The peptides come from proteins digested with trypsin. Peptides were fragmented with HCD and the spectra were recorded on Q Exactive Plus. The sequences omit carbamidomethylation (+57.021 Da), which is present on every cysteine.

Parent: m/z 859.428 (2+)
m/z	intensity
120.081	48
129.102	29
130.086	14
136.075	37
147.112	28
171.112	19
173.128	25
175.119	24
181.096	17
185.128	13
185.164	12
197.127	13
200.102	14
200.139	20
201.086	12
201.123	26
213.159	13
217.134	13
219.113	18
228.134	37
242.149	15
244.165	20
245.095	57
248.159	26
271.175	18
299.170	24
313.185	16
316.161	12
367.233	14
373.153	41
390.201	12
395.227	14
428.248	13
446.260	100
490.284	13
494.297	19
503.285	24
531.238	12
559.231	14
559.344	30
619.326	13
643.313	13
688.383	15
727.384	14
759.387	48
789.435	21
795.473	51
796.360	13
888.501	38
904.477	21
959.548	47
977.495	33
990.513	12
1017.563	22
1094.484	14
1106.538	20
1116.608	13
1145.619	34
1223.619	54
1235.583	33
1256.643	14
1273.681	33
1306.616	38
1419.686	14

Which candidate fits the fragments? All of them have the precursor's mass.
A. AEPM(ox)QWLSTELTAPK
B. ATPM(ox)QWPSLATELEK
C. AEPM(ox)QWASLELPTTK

Choose C, AEPM(ox)QWASLELPTTK. Count the b and y ions that match: 7 for A, 2 for B and 11 for C.

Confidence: 99%
Fragment ions: 129.102 (y1-H2O); 130.086 (y1-NH3); 147.112 (y1); 201.086 (b2); 248.159 (y2); 373.153 (int(PM(ox)Q)); 428.248 (y4-H2O); 446.260 (y4); 559.231 (int(PM(ox)QW)); 559.344 (y5); 688.383 (y6); 727.384 (y13-CH4SO²⁺); 759.387 (y13²⁺); 888.501 (y8); 959.548 (y9); 1145.619 (y10); 1256.643 (y11-NH3); 1273.681 (y11)